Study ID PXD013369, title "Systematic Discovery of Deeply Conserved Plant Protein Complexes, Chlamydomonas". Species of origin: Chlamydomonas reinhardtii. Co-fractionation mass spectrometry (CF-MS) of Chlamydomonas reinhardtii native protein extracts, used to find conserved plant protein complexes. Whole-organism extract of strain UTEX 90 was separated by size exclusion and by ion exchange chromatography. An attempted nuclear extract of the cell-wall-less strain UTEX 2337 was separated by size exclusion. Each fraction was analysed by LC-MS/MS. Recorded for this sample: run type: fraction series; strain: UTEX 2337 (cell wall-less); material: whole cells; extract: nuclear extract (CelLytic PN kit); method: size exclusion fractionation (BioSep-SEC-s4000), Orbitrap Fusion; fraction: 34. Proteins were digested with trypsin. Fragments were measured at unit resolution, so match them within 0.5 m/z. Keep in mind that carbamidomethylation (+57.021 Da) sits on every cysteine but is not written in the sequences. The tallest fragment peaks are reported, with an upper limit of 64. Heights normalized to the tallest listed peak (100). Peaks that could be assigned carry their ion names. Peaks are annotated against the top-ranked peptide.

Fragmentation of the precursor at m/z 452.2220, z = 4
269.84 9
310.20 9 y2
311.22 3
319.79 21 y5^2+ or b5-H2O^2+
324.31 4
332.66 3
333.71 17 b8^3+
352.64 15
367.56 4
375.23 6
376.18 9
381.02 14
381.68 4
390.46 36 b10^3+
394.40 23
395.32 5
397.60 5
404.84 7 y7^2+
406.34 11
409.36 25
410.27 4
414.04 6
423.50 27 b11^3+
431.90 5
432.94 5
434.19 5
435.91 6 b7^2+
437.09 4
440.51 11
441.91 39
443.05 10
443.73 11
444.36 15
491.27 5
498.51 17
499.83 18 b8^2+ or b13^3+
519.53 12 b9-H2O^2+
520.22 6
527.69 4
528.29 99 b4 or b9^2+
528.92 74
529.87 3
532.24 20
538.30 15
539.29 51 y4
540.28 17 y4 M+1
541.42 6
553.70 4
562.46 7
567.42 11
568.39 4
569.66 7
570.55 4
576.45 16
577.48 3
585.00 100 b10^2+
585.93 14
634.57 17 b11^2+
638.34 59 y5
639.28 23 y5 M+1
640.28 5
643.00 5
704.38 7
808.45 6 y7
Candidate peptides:
1. HDFQKDVQGLVNDYK	0.99
Monoisotopic mass: 1804.8744 Da; Error: -8.6 ppm; Share of listed intensity explained: 51%; Backbone bonds with an ion: 5 of 14